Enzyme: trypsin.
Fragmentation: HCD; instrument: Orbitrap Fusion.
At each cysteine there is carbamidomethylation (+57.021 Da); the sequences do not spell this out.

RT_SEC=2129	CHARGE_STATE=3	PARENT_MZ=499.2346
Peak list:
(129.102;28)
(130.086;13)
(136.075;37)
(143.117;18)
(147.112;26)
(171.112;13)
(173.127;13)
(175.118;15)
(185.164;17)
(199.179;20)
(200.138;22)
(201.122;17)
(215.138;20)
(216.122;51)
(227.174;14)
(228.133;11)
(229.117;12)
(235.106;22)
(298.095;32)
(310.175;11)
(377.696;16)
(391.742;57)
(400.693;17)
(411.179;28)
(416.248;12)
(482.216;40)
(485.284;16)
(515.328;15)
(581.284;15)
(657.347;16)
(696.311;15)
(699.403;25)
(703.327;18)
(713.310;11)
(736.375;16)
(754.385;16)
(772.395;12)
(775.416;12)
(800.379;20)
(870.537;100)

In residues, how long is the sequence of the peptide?
It has 12 residues.

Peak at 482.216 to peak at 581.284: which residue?
It works out to 99.068, which fits valine (V) (residue mass 99.068).

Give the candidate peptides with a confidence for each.
CHLAVDPTEYYK (99%)

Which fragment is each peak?
y1 +K at 147.11 | y2 +Y at 310.18 | y5 +TEY at 703.33 | y6 +P at 800.38 | y6 2+ at 400.69 | b2 +CH at 298.10 | b3 +L at 411.18 | b4 +A at 482.22 | b5 +V at 581.28 | b6 +D at 696.31 | y1-H2O at 129.10 | y1-NH3 at 130.09 | immonium Y at 136.08

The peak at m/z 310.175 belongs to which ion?
m/z 310.175 is labelled y2, which refers to the last 2 residues (YK), charge 1+.

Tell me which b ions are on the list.
b2, b3, b4, b5 and b6.